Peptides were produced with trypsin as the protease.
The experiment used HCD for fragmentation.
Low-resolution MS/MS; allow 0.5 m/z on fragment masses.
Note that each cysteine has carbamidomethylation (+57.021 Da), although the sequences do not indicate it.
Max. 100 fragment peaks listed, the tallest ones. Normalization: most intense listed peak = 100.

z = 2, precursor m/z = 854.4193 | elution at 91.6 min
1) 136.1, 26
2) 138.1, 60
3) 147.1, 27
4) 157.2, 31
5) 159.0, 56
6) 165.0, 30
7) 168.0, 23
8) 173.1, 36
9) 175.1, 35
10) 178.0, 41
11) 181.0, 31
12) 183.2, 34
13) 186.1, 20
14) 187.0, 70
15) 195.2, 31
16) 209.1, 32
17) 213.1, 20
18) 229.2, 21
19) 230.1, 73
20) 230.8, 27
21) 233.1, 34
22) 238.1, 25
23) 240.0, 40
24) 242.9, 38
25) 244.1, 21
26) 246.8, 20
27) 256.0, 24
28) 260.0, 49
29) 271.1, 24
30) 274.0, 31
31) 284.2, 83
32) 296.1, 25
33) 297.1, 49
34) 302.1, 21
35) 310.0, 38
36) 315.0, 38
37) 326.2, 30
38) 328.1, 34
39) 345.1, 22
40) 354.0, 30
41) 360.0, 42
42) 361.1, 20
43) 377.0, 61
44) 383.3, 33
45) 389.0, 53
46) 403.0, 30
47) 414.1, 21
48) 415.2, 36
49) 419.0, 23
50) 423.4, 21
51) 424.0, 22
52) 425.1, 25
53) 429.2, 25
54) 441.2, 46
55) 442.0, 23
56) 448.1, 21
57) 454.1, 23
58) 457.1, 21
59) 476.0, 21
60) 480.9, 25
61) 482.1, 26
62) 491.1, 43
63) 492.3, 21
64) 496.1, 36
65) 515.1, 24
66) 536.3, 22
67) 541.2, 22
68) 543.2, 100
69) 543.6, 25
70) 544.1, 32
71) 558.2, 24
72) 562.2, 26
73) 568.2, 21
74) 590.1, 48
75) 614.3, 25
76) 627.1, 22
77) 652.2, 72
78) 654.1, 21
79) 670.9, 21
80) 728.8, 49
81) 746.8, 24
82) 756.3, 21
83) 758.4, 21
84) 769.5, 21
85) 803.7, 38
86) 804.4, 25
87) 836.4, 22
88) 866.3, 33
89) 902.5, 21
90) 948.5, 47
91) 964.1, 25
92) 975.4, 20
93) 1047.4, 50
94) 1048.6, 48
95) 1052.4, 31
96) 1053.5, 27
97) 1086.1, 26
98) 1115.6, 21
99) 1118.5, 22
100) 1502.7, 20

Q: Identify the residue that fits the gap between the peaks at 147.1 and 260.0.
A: The gap comes to 112.9. The residue that fits is leucine or isoleucine (L/I), residue mass 113.1.

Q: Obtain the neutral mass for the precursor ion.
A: From (m/z − 1.00728) × 2 we get 1706.824 Da.

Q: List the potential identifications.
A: (carb)-WFNVAVGSTCPWLK
Match probability: 90%

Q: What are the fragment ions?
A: 147.1 [y1] | 159.0 [W immonium] | 230.1 [b1] | 260.0 [y2] | 377.0 [b2] | 429.2 [y3-NH3] | 491.1 [b3] | 543.2 [y4] | 562.2 [a4] | 590.1 [b4] | 804.4 [y6] | 948.5 [y8] | 1047.4 [y9] | 1118.5 [y10]

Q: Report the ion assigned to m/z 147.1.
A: The signal at m/z 147.1 is annotated y1: the last residue (K), charge 1+.

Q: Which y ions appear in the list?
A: y1, y2, y4, y6, y8, y9 and y10.

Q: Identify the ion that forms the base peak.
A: The signal at m/z 543.2 is annotated y4: the last 4 residues (PWLK), charge 1+.